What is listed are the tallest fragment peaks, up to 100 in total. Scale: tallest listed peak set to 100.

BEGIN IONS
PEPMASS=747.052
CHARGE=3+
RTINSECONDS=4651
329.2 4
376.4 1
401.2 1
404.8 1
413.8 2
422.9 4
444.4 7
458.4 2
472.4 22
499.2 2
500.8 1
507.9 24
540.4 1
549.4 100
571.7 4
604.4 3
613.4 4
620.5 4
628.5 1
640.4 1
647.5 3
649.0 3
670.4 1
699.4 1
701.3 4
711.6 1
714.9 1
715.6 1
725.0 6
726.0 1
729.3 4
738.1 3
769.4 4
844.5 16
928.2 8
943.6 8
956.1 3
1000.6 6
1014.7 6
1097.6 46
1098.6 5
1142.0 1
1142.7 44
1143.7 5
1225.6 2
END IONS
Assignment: [+229.1629]-TLPSTDVAQPPSDSDAVGPR, probability 99%
Modified residues: a TMT 6/10/11-plex tag on the N-terminus
Monoisotopic mass: 2238.1331 Da
Backbone bonds with an ion: 9 of 19
From protein: Zinc finger protein 276 (ZNF276, Q8N554)
Residues: 301-320
Protein's organism: Homo sapiens
Precursor neutral mass: 2238.134 Da
Stretches of unproven order: T1-L2, P3-S4, T5-D6, P11-D13, S14-V17, G18-R20
Peak labels: 549.4 y11++, 1097.6 y11, 1142.7 b9, 507.9 b8++, 472.4 b7++, 844.5 b6, 943.6 b7, 444.4 b2, 1014.7 b8, 1000.6 y10, 1098.6 y11 M+1, 1143.7 b9 M+1, 613.4 y12++, 329.2 y3, 620.5 b10++, 701.3 y7, 956.1 b17++, 604.4 y12-H2O++, 649.0 y13++, 1225.6 y12, 628.5 b4

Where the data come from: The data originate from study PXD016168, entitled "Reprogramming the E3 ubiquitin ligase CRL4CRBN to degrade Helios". Taxonomy: Homo sapiens. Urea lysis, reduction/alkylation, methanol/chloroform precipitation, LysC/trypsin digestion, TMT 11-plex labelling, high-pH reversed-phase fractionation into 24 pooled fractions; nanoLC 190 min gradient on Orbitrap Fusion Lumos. Sample details: run type: fraction series; strain: Jurkat; material: cells; health: T-cell acute lymphoblastic leukemia cell line; time: 4 hours; tmt channels: vehicle (DMSO) x3, ALV1 1 µM, ALV2 1 µM; fraction: 13. The protein sample was treated with trypsin for digestion. Fragmentation by CID; spectra measured on Orbitrap Fusion Lumos. Fragment masses are of low resolution, good to about 0.5 m/z.